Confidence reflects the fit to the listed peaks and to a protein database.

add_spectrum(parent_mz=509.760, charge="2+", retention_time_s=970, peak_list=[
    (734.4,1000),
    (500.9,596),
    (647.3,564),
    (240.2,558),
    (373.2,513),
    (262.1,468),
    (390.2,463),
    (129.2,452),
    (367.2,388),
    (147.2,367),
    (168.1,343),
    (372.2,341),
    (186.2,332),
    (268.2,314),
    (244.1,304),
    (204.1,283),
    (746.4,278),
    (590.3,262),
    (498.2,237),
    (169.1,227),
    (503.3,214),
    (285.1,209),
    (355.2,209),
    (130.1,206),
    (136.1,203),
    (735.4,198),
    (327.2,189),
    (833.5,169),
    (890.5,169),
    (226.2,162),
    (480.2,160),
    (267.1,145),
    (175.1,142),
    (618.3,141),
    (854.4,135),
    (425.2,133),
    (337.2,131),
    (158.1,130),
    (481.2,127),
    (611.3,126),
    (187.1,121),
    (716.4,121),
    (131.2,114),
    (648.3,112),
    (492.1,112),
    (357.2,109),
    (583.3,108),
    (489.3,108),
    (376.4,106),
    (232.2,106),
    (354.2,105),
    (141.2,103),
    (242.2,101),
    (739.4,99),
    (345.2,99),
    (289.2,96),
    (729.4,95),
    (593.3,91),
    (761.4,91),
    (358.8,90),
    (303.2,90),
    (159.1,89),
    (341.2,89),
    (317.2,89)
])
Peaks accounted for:
ion	m/z
y1	147.2
y2	262.1
y3	390.2
y4	503.3
y5	590.3
y6	647.3
y7	734.4
y8	833.5
y9	890.5
b2	186.2
b3	285.1
b4	372.2
y1-H2O	129.2
y3-NH3	373.2
y7-H2O	716.4
b2-H2O	168.1
b3-H2O	267.1
b3-NH3	268.2
b4-H2O	354.2
b4-NH3	355.2
b6-H2O	498.2
b7-H2O	611.3
b8-H2O	739.4
b9-H2O	854.4
a2	158.1
a8	729.4
precursor-H2O++	500.9
y6 13C	648.3
y7 13C	735.4
Proposed sequence: QGVSGSIQDK
Certainty: confident
Not ruled out: none found
Formula: C41H71N13O17 | Share of listed intensity explained: 60% | Backbone bonds with an ion: 9 of 9 | Taxon: Homo sapiens | Neutral mass: 1017.505 Da | Peptide ends: one end was not made by the enzyme | Order taken from the database: none

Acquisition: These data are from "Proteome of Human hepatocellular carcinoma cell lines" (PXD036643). Biological source: Homo sapiens. Sample details: run type: fraction series; strain: HCCLM3; material: cultured cells; health: hepatocellular carcinoma; medium: DMEM with 10% fetal bovine serum; extract: whole-cell lysate tryptic peptides, high-pH reversed-phase fractionated; fraction: 1. The protease here was trypsin. Instrument: Q Exactive HF, HCD. Fragment m/z values are accurate only to about 0.5.